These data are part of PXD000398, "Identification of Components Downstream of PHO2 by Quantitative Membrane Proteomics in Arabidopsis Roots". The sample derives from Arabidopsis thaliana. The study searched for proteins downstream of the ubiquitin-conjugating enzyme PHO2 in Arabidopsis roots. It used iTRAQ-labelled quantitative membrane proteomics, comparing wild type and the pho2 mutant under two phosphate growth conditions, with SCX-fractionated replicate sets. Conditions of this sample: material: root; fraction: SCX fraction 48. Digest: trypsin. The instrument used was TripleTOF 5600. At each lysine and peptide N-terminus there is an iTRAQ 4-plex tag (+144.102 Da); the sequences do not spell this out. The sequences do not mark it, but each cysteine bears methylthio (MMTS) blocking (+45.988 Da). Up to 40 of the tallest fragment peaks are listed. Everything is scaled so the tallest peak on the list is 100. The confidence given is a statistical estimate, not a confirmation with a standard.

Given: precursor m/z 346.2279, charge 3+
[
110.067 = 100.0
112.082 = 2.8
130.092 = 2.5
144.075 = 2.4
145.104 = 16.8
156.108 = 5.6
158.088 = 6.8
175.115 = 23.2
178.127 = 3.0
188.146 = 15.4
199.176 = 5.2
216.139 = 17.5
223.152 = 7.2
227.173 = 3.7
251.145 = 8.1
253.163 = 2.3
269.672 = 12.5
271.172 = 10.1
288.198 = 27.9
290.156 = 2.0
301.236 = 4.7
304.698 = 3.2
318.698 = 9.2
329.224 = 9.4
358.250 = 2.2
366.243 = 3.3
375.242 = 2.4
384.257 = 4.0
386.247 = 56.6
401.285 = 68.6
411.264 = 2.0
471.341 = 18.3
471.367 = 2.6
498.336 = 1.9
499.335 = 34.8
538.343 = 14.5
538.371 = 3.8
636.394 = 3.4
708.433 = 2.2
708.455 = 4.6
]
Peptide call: ALGLHLLR
Assignment confidence: 99%
Chemical formula: C45[13C]3H85N14[15N]O10
Calculated monoisotopic mass: 1035.6675 Da
Intensity explained: 61%
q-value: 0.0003
Precursor neutral mass: 1035.662 Da
Order not shown by the fragments: none
Identified fragments: y1 at 175.12 | y2 at 288.20 | y3 at 401.29 | y4 at 538.34 | y4^2 at 269.67 | y6 at 708.46 | y7^2 at 411.26 | b2 at 329.22 | b3 at 386.25 | b4 at 499.34 | b5 at 636.39 | b5^2 at 318.70 | b6^2 at 375.24 | y1-NH3 at 158.09 | y2-NH3 at 271.17 | y3-NH3 at 384.26 | b6-H2O^2 at 366.24 | a2 at 301.24 | a3 at 358.25 | a4 at 471.34 | internal LL at 227.17